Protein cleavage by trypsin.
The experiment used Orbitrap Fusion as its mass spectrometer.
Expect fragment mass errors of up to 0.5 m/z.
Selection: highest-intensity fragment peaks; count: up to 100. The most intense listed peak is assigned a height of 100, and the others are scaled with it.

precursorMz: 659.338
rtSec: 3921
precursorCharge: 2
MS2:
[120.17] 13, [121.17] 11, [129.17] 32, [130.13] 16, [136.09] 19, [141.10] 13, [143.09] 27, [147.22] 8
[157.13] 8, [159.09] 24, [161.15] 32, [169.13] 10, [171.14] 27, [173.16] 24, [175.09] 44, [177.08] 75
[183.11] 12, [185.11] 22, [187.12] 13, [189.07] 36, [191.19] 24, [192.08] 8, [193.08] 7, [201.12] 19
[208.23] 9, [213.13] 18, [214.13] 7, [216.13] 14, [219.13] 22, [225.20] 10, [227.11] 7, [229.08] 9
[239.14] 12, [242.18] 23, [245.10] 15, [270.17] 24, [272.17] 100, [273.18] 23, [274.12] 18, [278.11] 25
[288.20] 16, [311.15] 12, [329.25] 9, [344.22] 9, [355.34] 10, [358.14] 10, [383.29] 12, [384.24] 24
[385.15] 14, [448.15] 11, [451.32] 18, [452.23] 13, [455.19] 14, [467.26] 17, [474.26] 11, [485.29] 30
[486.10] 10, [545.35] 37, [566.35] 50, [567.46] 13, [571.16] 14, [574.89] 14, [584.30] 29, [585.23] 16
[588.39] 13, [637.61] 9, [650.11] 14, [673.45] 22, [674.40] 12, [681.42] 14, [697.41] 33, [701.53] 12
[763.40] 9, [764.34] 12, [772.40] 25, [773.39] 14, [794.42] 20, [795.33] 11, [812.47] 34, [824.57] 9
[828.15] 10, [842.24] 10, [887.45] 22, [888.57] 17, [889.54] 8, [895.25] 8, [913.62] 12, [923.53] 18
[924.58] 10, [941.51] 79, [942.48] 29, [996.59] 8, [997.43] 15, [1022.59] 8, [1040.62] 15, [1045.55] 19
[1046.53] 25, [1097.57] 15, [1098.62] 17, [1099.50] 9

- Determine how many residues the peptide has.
  A total of 12 residues.

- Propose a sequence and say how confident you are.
  1) FVHTVIDEVTSA: 0.99

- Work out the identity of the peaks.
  {"177.08": "y(2)", "278.11": "y(3)", "384.24": "b(3)", "485.29": "b(4)", "584.30": "b(5)", "697.41": "b(6)", "812.47": "b(7)", "941.51": "b(8)", "1040.62": "b(9)", "159.09": "y(2)-H2O", "229.08": "b(2)-H2O", "467.26": "b(4)-H2O", "566.35": "b(5)-H2O", "794.42": "b(7)-H2O", "923.53": "b(8)-H2O", "1022.59": "b(9)-H2O", "219.13": "a(2)", "486.10": "b(4) iso1", "567.46": "b(5)-H2O iso1", "795.33": "b(7)-H2O iso1", "924.58": "b(8)-H2O iso1", "942.48": "b(8) iso1"}

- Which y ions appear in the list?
  y2 and y3.

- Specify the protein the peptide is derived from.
  Zinc-ribbon domain-containing protein (MSMEI_2944, I7FL11), residues 331 to 342.